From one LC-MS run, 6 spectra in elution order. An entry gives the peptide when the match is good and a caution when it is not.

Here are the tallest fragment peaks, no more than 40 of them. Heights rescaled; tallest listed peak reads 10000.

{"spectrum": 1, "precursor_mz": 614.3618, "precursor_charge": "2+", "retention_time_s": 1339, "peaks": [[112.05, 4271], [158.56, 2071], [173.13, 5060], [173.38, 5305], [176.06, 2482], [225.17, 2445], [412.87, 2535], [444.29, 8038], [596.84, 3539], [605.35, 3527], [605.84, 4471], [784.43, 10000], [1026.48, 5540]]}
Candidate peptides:
* LRGTIQDVAVR - tentative
Assigned peaks: 444.29 y4 | 605.35 precursor-18^2 | 605.84 precursor-17^2 | 784.43 b7

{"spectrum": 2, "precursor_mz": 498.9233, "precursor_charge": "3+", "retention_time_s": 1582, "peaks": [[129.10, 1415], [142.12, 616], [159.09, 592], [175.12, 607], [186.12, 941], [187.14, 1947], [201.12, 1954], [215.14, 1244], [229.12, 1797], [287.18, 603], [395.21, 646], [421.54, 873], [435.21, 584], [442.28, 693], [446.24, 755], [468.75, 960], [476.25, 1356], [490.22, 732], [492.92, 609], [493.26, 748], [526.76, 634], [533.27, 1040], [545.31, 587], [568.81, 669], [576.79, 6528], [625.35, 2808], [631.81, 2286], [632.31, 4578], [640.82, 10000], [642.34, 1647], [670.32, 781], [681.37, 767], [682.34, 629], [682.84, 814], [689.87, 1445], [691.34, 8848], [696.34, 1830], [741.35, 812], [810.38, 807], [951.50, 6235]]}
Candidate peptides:
* LTQSEFTDRLER - firm
Chemical formula: C63H103N19O23
Share of listed intensity explained: 56%
Bonds covered: 8 of 11
Residues the ladder does not order: T7-D8, R9-E11
Assigned peaks: 175.12 y1 | 187.14 a2 | 215.14 b2 | 287.18 y4^2 | 395.21 y6^2 | 468.75 y7^2 | 492.92 precursor-18^3 | 493.26 precursor-18^3+i | 533.27 y8^2 | 576.79 y9^2 | 631.81 y10-18^2 | 632.31 y10-17^2 | 640.82 y10^2 | 682.34 y11-18^2 | 691.34 y11^2

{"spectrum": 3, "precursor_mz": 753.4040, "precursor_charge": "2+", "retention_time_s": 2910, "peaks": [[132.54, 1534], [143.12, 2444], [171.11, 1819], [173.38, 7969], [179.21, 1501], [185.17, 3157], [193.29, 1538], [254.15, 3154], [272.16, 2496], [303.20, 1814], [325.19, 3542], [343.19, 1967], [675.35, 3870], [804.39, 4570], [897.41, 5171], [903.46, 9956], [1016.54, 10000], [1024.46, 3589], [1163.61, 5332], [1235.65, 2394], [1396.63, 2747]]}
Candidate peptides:
* GITAFLVEADWGVK - firm
Chemical formula: C71H108N16O20
Share of listed intensity explained: 63%
Bonds covered: 8 of 13
Residues the ladder does not order: G1-I2, A9-W11, G12-K14
Assigned peaks: 143.12 a2 | 171.11 b2 | 254.15 b3-18 | 272.16 b3 | 303.20 y3 | 325.19 b4-18 | 343.19 b4 | 675.35 y6 | 804.39 y7 | 903.46 y8 | 1016.54 y9 | 1163.61 y10

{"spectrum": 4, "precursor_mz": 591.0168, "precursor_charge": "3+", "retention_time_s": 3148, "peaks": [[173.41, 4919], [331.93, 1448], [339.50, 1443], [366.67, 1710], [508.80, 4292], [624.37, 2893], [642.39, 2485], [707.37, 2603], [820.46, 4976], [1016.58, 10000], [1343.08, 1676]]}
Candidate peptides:
* LSLSQILPVIENFGLK - good
Chemical formula: C83H139N19O23
Share of listed intensity explained: 71%
Bonds covered: 4 of 15
Residues the ladder does not order: L1-I6, P8-V9, E11-K16
Assigned peaks: 508.80 y9^2 | 624.37 b6-18 | 642.39 b6 | 707.37 y6 | 820.46 y7 | 1016.58 y9

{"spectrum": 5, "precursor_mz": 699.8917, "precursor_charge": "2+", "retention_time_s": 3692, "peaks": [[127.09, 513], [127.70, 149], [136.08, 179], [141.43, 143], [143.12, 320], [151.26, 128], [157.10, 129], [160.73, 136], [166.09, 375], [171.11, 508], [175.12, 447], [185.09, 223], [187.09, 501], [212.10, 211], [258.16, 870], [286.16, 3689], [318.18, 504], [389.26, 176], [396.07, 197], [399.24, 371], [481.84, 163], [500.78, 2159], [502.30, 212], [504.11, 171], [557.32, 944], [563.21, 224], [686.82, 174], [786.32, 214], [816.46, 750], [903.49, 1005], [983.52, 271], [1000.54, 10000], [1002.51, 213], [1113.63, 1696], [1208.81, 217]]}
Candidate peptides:
* VWLPSGGSIVIDR - firm
Chemical formula: C64H103N17O18
Share of listed intensity explained: 81%
Bonds covered: 6 of 12
Residues the ladder does not order: V1-W2, G6-I9, V10-D12
Assigned peaks: 157.10 internal PS-28 | 175.12 y1 | 185.09 internal PS | 258.16 a2 | 286.16 b2 | 399.24 b3 | 500.78 y10^2 | 502.30 y4 | 557.32 y11^2 | 816.46 y8 | 903.49 y9 | 983.52 y10-17 | 1000.54 y10 | 1113.63 y11

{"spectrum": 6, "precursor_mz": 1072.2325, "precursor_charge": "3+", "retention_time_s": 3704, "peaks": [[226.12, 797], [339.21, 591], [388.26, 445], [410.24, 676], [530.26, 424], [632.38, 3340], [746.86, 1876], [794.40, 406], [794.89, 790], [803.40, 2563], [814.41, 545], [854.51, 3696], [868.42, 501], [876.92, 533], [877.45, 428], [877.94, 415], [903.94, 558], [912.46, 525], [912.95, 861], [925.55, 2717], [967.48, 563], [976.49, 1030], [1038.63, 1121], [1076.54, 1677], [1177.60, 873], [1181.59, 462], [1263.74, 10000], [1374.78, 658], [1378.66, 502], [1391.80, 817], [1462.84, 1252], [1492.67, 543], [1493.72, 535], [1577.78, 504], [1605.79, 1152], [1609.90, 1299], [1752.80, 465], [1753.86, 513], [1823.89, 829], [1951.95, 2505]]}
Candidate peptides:
* SERPTTAAYVTSNNIFAQPQIAPAQAVLQK - good
Chemical formula: C142H228N40O45
Share of listed intensity explained: 91%
Bonds covered: 13 of 29
Residues the ladder does not order: S1-A8, Y9-V10, S12-N13, P19-Q20, P23-V27, L28-K30
Assigned peaks: 226.12 internal QP | 339.21 internal PQI | 388.26 y3 | 410.24 internal PQIA | 530.26 b10-17^2 | 632.38 y12^2 | 746.86 b14^2 | 794.40 b15-18^2 | 794.89 b15-17^2 | 803.40 b15^2 | 814.41 b8 | 854.51 y8 | 868.42 b16-17^2 | 903.94 b17-17^2 | 912.46 b17^2 | 912.95 b17^2+i | 925.55 y9 | 967.48 b18-18^2 | 976.49 b18^2 | 1038.63 y10 | 1076.54 b10 | 1177.60 b11 | 1263.74 y12 | 1374.78 y13-17 | 1378.66 b13 | 1391.80 y13 | 1462.84 y14 | 1605.79 b15 | 1609.90 y15 | 1823.89 b17 | 1951.95 b18

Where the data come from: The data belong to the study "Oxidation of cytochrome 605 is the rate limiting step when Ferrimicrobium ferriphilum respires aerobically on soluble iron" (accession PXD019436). Taxon: Ferrimicrobium acidiphilum DSM 19497. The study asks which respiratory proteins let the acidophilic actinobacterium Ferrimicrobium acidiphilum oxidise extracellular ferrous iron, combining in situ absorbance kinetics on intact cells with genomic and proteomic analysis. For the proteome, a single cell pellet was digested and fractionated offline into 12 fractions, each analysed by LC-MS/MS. Digestion of the proteins employed trypsin. Fragmentation: HCD; instrument: Orbitrap Fusion.